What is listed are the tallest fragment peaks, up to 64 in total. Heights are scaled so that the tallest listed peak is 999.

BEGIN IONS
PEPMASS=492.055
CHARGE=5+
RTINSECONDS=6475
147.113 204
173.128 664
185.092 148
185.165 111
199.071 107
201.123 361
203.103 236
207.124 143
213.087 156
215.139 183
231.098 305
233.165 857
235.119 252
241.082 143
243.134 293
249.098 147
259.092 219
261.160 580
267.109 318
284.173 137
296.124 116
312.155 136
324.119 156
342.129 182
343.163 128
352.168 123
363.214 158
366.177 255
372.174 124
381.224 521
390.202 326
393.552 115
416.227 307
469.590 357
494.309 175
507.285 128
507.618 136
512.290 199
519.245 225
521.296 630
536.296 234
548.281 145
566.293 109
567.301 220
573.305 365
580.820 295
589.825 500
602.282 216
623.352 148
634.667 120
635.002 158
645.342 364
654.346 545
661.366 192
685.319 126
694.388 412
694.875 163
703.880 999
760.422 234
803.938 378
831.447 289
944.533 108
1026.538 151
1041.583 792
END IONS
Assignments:
- 147.113: y1
- 284.173: y2
- 381.224: y3
- 494.309: y4
- 623.352: y5
- 694.388: y6
- 831.447: y7
- 416.227: y7^2
- 944.533: y8
- 1041.583: y9
- 521.296: y9^2
- 589.825: y10^2
- 393.552: y10^3
- 654.346: y11^2
- 703.880: y12^2
- 469.590: y12^3
- 760.422: y13^2
- 507.285: y13^3
- 803.938: y14^2
- 536.296: y14^3
- 261.160: b2
- 390.202: b3
- 519.245: b4
- 363.214: y3-18
- 512.290: y9-18^2
- 580.820: y10-18^2
- 645.342: y11-18^2
- 694.875: y12-18^2
- 602.282: b5-18
- 233.165: a2
- 173.128: internal-SL-28
- 185.092: internal-TT-18
- 201.123: internal-SL
- 203.103: internal-TT
- 207.124: internal-HP-28
- 213.087: internal-ET-18
- 215.139: internal-LE-28
- 231.098: internal-ET
- 235.119: internal-HP
- 241.082: internal-EE-18
- 243.134: internal-LE
- 249.098: internal-EH-18
- 259.092: internal-EE
- 267.109: internal-EH
- 366.177: internal-VEH
- 372.174: internal-LEE
- 548.281: internal-PIHAE
- 661.366: internal-PIHAEL
- 507.618: y13^3 M+1
Interpretation: FLEETTESLVEHPIHAELPHK, probability 0.99
Molecular formula: C111H170N28O35 | Calculated mass: 2455.2383 Da | Matched intensity: 87% | Bond coverage: 17 of 20 | Source protein: MKIAA3013 protein (Scaf11, Q6ZPE9) | Precursor neutral mass: 2455.239 Da | Stretches of unproven order: F1-L2, T5-E7

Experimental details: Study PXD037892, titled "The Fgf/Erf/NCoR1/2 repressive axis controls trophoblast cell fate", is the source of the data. Taxonomy: Mus musculus. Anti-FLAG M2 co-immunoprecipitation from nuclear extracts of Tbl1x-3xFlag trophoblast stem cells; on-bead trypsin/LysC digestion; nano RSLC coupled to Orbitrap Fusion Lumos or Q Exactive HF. Sample details: strain: TSGFP trophoblast stem cell line; material: trophoblast stem cells; genotype: Tbl1x-3xFlag overexpression; treatment: PD0325901; dose: 3 µM; extract: anti-FLAG co-immunoprecipitation of nuclear extract, on-bead digest; method: Orbitrap Fusion Lumos. Digested with trypsin. The experiment used HCD for fragmentation.